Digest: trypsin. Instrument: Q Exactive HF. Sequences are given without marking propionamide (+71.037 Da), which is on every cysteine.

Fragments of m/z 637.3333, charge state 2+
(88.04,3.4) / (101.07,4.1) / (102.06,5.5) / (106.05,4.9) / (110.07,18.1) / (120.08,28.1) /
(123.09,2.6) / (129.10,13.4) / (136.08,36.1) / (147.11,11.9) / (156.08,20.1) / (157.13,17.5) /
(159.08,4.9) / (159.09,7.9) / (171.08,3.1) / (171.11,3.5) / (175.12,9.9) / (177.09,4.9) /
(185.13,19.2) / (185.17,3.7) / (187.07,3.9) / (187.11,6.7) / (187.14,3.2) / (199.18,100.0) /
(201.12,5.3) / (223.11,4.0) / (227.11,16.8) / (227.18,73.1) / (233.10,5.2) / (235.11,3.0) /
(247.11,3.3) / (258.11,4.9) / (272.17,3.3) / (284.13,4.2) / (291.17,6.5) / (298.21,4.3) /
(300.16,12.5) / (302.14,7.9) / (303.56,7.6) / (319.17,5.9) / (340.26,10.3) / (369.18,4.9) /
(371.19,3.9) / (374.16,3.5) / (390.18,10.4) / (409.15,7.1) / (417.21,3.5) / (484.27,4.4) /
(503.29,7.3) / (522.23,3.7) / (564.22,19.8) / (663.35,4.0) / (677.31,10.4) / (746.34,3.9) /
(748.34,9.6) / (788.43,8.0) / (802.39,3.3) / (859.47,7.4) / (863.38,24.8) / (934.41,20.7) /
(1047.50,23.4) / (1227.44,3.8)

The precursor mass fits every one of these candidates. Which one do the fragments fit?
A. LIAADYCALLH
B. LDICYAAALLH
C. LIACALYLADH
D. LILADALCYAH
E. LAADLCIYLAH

D (LILADALCYAH).

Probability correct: 0.99
Identified fragments:
- 88.04: immonium D
- 110.07: immonium H
- 136.08: immonium Y
- 156.08: y1
- 157.13: internal LA-CO
- 159.08: internal AD-CO
- 185.13: internal LA
- 187.07: internal AD
- 199.18: a2
- 227.11: y2
- 227.18: b2
- 235.11: internal YA
- 258.11: internal ADA
- 298.21: internal ILA
- 300.16: internal LAD
- 340.26: b3
- 371.19: internal LADA
- 390.18: y3
- 409.15: internal CYA
- 522.23: internal ALCY
- 564.22: y4
- 677.31: y5
- 748.34: y6
- 863.38: y7
- 934.41: y8
- 1047.50: y9